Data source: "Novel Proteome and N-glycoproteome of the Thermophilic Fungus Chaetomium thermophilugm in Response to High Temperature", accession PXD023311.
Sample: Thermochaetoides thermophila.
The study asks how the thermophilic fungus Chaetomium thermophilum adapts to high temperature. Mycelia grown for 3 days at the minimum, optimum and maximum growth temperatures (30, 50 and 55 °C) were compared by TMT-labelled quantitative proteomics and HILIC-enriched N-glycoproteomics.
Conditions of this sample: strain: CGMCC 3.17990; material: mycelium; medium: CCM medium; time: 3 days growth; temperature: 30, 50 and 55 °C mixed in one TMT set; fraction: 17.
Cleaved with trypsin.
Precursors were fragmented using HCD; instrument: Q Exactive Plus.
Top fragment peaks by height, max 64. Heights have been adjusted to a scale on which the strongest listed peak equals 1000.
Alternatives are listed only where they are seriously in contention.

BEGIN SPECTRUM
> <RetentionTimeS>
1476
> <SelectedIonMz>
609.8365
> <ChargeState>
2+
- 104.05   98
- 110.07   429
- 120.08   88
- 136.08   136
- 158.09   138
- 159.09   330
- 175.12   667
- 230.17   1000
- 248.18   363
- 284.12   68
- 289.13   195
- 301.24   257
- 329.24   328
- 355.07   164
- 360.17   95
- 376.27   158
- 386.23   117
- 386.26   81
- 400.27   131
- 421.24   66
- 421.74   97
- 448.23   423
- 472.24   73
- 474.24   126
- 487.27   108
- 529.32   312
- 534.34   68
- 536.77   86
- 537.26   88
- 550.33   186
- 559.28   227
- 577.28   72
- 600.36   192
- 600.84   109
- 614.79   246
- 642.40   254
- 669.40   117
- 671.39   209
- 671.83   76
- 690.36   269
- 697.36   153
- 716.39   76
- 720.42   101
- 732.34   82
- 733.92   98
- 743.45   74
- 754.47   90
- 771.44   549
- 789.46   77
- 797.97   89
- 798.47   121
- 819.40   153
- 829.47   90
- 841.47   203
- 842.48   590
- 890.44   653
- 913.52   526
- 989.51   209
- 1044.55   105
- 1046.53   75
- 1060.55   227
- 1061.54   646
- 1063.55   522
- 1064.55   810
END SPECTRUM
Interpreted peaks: 175.12 y1 +R, 448.23 y4 +AAM, 577.28 y5 +E, 690.36 y6 +L, 819.40 y7 +E, 890.44 y8 +A, 329.24 b1 +(+229.16)-V, 400.27 b2 +A, 529.32 b3 +E, 642.40 b4 +L, 771.44 b5 +E, 842.48 b6 +A, 913.52 b7 +A, 1044.55 b8 +M, 158.09 y1-NH3, 289.13 y2-NH3, 360.17 y3-NH3, 301.24 a1, 743.45 a5, 600.84 precursor-H2O^2+, 104.05 imm. M, 230.17 intact tag
Proposed peptide: (+229.16)-VAELEAAMR
Est. probability: 99%
Also possible: nothing close
PTMs: a TMT 6/10/11-plex tag on the N-terminus
Mass error: -4.6 ppm
Cleavages seen: 8 of 8
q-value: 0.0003
From protein: Putative GTPase-activating protein (CTHT_0014700, G0S1T0)
Precursor neutral mass: 1217.658 Da